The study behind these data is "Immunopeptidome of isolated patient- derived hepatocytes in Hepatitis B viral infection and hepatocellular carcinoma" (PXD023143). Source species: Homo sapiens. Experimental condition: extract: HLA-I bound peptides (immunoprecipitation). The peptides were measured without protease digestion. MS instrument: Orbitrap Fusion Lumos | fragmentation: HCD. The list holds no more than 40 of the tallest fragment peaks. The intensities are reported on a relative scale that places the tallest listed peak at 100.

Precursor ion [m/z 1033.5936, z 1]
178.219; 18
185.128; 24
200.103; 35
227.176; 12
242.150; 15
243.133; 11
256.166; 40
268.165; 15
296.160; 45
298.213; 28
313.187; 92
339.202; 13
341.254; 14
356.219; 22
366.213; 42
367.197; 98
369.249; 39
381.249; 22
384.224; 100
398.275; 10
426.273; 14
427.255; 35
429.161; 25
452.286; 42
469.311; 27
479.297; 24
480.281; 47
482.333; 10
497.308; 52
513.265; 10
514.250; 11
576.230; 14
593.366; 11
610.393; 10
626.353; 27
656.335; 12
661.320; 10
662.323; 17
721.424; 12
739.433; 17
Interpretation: QALALIELY (99%)
Chemical formula: C49H80N10O14
Monoisotopic mass: 1032.5855 Da
Precursor mass error: +0.8 ppm
Intensity explained: 68%
Bonds covered: 6 of 8
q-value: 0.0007
Observed mass: 1032.586 Da
Order taken from the database: Q1-A2, L8-Y9
Labelled peaks: 185.128: internal AL; 200.103: b2; 227.176: internal LI; 243.133: internal IE; 256.166: internal ALA; 298.213: internal LAL; 313.187: b3; 356.219: internal LIE; 366.213: b4-H2O; 367.197: b4-NH3; 369.249: internal ALAL; 384.224: b4; 427.255: internal ALIE; 469.311: a5; 479.297: b5-H2O; 480.281: b5-NH3; 497.308: b5; 593.366: b6-NH3; 610.393: b6; 739.433: b7